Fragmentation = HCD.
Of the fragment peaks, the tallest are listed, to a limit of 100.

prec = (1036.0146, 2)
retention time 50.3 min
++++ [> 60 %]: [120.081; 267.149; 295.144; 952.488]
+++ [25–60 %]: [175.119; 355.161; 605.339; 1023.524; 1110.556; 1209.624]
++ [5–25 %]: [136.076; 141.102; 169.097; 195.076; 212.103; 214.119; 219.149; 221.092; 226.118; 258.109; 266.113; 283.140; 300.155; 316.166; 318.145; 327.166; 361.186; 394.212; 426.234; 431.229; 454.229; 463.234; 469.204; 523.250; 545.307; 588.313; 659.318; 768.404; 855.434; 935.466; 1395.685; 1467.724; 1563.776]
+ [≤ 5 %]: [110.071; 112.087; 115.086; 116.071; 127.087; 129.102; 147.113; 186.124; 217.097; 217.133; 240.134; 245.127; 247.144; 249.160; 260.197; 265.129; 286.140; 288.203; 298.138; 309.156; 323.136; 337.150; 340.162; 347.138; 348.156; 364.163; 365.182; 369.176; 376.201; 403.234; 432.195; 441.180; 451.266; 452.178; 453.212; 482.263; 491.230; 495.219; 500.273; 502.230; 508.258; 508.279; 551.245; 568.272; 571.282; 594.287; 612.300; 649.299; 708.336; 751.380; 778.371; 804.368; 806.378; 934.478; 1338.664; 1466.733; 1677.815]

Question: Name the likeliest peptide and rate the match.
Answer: FFVNPAGEVSAPSYPGYLR
ID confidence: 0.99

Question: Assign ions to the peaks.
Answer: 112.087 (imm. R-NH3); 120.081 (imm. F); 136.076 (imm. Y); 141.102 (internal-PA-CO); 169.097 (internal-PA); 175.119 (y1); 186.124 (internal-VN-CO); 212.103 (internal-NP); 214.119 (internal-VN); 219.149 (internal-FV-CO); 221.092 (internal-GY); 226.118 (internal-PAG); 247.144 (internal-FV); 258.109 (internal-AGE); 267.149 (a2); 283.140 (internal-NPA); 286.140 (internal-GEV); 288.203 (y2); 295.144 (b2); 318.145 (internal-YPG); 340.162 (internal-NPAG); 348.156 (internal-PSY); 355.161 (internal-PAGE); 361.186 (internal-FVN); 376.201 (b3-H2O); 394.212 (b3); 431.229 (internal-PGYL); 451.266 (y3); 454.229 (internal-PAGEV); 491.230 (b4-NH3); 502.230 (internal-PSYPG); 508.258 (b4); 588.313 (y5-NH3); 605.339 (y5); 659.318 (b6-NH3); 751.380 (y6-NH3); 768.404 (y6); 855.434 (y7); 934.478 (y8-H2O); 935.466 (y8-NH3); 952.488 (y8); 1023.524 (y9); 1110.556 (y10); 1209.624 (y11); 1338.664 (y12); 1395.685 (y13); 1466.733 (y14); 1467.724 (y14+i); 1677.815 (y16)

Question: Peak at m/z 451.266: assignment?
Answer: The ion at m/z 451.266 is y3, corresponding to the last 3 residues (YLR), charge 1+.